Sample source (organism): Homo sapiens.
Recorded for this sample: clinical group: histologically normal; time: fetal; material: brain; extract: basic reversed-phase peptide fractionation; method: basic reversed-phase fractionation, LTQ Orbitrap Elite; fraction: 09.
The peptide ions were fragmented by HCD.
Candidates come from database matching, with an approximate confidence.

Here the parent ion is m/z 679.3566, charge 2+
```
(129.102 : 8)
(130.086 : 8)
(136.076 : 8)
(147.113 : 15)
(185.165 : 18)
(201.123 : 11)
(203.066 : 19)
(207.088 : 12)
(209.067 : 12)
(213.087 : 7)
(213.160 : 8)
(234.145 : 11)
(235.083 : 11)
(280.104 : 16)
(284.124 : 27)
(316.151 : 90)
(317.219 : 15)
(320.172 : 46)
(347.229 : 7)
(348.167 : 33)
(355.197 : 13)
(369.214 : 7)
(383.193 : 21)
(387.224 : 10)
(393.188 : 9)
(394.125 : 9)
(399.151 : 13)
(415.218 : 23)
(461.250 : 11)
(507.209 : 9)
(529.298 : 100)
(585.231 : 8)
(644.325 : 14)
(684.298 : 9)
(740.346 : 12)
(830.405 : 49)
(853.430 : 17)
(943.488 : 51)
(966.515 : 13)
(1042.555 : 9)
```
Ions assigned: {"y1+ +K": 147.113, "y3+ +AV": 317.219, "y5+ +PD": 529.298, "y6+ +D": 644.325, "y7+ +W": 830.405, "y8+ +I": 943.488, "y9+ +V": 1042.555, "b2+ +SD": 203.066, "b3+ +L": 316.151, "b4+ +V": 415.218, "y1-H2O+": 129.102, "y1-NH3+": 130.086, "a4+": 387.224, "int. LV-CO": 185.165, "int. DP": 213.087, "int. LV": 213.160, "int. PDA": 284.124, "int. PDAV": 383.193, "int. DPDA": 399.151}
Peptide matches:
- SDLVIWDPDAVK	0.99
Modifications: none | Calculated monoisotopic mass: 1356.6925 Da | Matched intensity: 64% | Source protein: Dihydropyrimidinase-related protein 3 (DPYSL3, Q14195) | Protein's organism: Homo sapiens | Measured neutral mass: 1356.699 Da | Order taken from the database: S1-D2, P8-D9, A10-V11